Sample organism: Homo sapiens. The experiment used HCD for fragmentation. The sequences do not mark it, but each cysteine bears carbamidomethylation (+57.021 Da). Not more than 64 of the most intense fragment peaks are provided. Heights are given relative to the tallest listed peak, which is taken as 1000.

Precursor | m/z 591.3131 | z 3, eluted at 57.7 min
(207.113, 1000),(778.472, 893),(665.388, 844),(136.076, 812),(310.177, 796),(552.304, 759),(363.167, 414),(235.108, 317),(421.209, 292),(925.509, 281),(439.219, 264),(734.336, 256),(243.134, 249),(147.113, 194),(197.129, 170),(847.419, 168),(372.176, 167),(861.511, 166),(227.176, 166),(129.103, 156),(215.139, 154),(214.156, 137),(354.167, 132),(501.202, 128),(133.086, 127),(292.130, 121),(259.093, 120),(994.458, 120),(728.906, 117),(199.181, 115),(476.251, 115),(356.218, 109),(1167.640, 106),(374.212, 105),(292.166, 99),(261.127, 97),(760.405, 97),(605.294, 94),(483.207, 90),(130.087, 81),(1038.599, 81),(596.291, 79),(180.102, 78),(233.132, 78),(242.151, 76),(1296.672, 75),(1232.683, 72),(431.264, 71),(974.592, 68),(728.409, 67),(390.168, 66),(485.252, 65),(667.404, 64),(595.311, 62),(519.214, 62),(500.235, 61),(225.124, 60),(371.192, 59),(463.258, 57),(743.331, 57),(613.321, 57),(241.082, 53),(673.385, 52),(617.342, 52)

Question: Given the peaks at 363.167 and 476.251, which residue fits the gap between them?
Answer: For a gap of 113.084, the match is leucine or isoleucine (L/I), with residue mass 113.084.

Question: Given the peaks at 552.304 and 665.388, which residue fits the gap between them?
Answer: Taking the difference yields 113.084, in agreement with leucine or isoleucine (L/I), residue mass 113.084.

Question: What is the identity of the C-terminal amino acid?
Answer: K (lysine).

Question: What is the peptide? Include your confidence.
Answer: AYQIEELM[Oxidation]ILLEYK, secure, 99%

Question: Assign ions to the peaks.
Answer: 147.113 (y1) | 310.177 (y2) | 439.219 (y3) | 552.304 (y4) | 665.388 (y5) | 778.472 (y6) | 925.509 (y7) | 463.258 (y7^2) | 1038.599 (y8) | 1167.640 (y9) | 1296.672 (y10) | 235.108 (b2) | 363.167 (b3) | 476.251 (b4) | 605.294 (b5) | 734.336 (b6) | 847.419 (b7) | 994.458 (b8) | 129.103 (y1-H2O) | 130.087 (y1-NH3) | 292.166 (y2-H2O) | 421.209 (y3-H2O) | 861.511 (y7-CH4SO) | 974.592 (y8-CH4SO) | 1232.683 (y10-CH4SO) | 760.405 (y12-H2O^2) | 207.113 (a2) | 199.181 (int. IL-CO) | 214.156 (int. QI-CO) | 215.139 (int. IE-CO) | 225.124 (int. IE-H2O) | 227.176 (int. IL) | 233.132 (int. LM[Oxidation]-CO) | 241.082 (int. EE-H2O) | 242.151 (int. QI) | 243.134 (int. IE) | 259.093 (int. EE) | 261.127 (int. LM[Oxidation]) | 292.130 (int. YQ) | 354.167 (int. IEE-H2O) | 356.218 (int. LLE) | 371.192 (int. QIE) | 372.176 (int. IEE) | 374.212 (int. LM[Oxidation]I) | 390.168 (int. ELM[Oxidation]) | 500.235 (int. QIEE) | 519.214 (int. EELM[Oxidation]) | 136.076 (immonium Y)

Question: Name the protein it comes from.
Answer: Ciliary neurotrophic factor (CNTF, P26441), residues 120 to 133.

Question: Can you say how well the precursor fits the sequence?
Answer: Theory gives m/z 591.3111; the error is then +3.4 ppm.

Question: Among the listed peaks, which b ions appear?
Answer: b2, b3, b4, b5, b6, b7 and b8.

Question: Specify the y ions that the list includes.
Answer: y1, y2, y3, y4, y5, y6, y7, y8, y9 and y10.